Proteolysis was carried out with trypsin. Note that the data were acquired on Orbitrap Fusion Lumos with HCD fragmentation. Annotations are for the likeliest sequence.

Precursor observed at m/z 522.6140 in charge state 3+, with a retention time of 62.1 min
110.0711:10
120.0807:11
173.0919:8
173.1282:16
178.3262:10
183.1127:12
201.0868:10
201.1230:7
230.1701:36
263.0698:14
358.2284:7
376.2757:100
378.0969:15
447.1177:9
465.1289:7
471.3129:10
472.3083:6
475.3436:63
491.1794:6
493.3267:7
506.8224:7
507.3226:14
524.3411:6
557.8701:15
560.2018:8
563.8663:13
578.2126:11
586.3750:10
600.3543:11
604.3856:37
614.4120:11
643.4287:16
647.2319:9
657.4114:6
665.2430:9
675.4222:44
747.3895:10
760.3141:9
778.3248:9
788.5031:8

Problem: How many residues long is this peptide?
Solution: 12 residues long.

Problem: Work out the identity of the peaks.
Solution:
- y1 +K(tmt), 376.2757
- y2 +V, 475.3436
- y3 +E, 604.3856
- y4 +A, 675.4222
- y5 +I, 788.5031
- b2 +SL, 201.1230
- b5 +DM(ox)D, 578.2126
- b6 +S, 665.2430
- b7 +I, 778.3248
- y3-H2O, 586.3750
- y4-H2O, 657.4114
- b2-H2O, 183.1127
- b5-H2O, 560.2018
- b6-H2O, 647.2319
- b7-H2O, 760.3141
- a2, 173.1282
- int AE-CO, 173.0919
- int AE, 201.0868
- int DM(ox), 263.0698
- int DM(ox)D, 378.0969
- int DM(ox)DS, 465.1289
- int LDM(ox)D, 491.1794
- whole tag, 230.1701

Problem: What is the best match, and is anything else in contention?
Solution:
* SLDM(ox)DSIIAEVK(tmt) (firm)